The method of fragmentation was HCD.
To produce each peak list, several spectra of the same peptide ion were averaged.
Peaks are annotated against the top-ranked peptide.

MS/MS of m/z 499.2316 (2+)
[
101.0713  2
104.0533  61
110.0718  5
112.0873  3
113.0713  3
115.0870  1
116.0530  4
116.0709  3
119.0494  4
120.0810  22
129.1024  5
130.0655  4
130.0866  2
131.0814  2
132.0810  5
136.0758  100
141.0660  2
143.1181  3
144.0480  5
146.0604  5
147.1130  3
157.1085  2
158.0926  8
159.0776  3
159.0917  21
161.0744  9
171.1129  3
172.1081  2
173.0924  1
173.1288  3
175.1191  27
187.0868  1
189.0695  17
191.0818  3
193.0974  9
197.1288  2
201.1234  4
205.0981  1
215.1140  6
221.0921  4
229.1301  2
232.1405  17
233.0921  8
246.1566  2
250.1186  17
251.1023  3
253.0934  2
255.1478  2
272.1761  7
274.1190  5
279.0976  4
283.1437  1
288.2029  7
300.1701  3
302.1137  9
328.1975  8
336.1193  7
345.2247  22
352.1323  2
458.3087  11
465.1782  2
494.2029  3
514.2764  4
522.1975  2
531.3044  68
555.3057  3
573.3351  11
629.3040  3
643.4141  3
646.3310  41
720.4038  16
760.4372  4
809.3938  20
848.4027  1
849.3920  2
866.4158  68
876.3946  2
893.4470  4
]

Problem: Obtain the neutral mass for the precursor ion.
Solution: Evaluating 2 × (m/z − 1.00728) gives 996.449 Da.

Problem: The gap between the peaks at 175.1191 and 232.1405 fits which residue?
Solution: The gap comes to 57.0214. The residue that fits is glycine (G), residue mass 57.0215.

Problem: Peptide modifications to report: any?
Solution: Negative.

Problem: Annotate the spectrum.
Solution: 104.0533 M immonium; 112.0873 R-NH3 immonium; 136.0758 Y immonium; 143.1181 LG-CO internal; 157.1085 y1-H2O; 158.0926 y1-NH3; 159.0917 W immonium; 161.0744 a2; 171.1129 LG internal; 175.1191 y1; 189.0695 b2; 193.0974 GY-CO internal; 215.1140 y2-NH3; 221.0921 GY internal; 232.1405 y2; 251.1023 YD-CO internal; 272.1761 WL-CO internal; 274.1190 DW-CO internal; 279.0976 YD internal; 300.1701 WL internal; 302.1137 DW internal; 328.1975 y3-NH3; 336.1193 GYD internal; 345.2247 y3; 352.1323 b3; 465.1782 YDW internal; 514.2764 y4-NH3; 522.1975 GYDW internal; 531.3044 y4; 629.3040 y5-NH3; 646.3310 y5; 809.3938 y6; 848.4027 y7-H2O; 849.3920 y7-NH3; 866.4158 y7

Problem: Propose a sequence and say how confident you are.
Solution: MGYDWLGR
Certainty: confident

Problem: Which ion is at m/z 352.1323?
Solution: For m/z 352.1323, the assignment is b3: the first 3 residues (MGY), charge 1+.